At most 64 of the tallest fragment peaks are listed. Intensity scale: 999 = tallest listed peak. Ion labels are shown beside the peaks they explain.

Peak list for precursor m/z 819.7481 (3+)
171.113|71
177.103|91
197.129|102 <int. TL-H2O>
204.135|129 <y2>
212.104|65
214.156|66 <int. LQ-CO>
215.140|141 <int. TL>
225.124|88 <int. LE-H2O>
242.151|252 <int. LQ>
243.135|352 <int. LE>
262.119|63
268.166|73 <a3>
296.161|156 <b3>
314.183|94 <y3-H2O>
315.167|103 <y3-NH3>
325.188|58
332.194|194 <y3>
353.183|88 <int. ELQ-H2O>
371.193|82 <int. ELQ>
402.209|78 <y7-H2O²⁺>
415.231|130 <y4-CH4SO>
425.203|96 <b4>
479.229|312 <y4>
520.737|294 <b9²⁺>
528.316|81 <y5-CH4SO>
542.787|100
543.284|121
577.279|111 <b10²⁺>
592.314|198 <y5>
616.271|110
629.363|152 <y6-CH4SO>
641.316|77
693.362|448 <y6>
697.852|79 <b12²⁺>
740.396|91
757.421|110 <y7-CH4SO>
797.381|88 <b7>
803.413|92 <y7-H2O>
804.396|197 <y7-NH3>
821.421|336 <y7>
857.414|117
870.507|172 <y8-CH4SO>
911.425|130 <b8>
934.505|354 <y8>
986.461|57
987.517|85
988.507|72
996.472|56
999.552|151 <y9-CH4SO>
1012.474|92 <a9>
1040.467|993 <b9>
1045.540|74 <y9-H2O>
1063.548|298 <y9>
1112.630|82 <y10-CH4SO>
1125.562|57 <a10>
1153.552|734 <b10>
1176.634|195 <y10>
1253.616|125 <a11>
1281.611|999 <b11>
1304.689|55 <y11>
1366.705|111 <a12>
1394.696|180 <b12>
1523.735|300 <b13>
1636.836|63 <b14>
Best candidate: (pyro)-QALESERNELQIELQTLM(ox)QGK, high
Mods: cyclisation to pyroglutamate on the N-terminus and oxidation on M18
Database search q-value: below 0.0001
Organism: Danio rerio
Measured neutral mass: 2456.222 Da

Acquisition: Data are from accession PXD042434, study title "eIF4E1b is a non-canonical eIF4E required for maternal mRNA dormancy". Taxonomy: Danio rerio. Proteins were cut into peptides with trypsin. The fragmentation method was HCD.